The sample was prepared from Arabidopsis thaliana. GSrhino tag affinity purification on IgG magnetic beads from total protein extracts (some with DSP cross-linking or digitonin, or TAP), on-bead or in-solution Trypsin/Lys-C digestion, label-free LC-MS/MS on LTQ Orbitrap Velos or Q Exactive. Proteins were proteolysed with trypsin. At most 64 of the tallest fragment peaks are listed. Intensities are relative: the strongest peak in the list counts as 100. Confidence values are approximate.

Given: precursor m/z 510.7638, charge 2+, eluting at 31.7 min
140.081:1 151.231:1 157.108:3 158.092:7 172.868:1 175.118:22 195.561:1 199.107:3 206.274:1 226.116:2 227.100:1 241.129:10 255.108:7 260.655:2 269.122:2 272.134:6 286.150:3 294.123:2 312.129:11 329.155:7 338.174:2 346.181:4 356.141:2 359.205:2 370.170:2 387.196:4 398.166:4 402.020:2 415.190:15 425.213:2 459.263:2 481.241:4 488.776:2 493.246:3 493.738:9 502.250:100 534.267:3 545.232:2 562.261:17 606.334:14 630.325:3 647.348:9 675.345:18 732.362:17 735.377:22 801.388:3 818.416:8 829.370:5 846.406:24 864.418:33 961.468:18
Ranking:
1) REEFLGNR - confident
Formula: C43H69N15O14
Precursor mass error: -1.8 ppm
Fragment ions: {"502.250": "prec-NH3++", "864.418": "y7+", "846.406": "b7+", "175.118": "y1+", "735.377": "y6+", "675.345": "b5+", "562.261": "b4+", "732.362": "b6+", "415.190": "b3+", "606.334": "y5+", "647.348": "a5+", "818.416": "a7+", "329.155": "y3-NH3+", "158.092": "y1-NH3+", "272.134": "y2-NH3+", "387.196": "a3+", "398.166": "b3-NH3+", "346.181": "y3+", "157.108": "y1-H2O+", "286.150": "b2+", "534.267": "a4+", "459.263": "y4+", "269.122": "b2-NH3+", "545.232": "b4-NH3+", "338.174": "b5++"}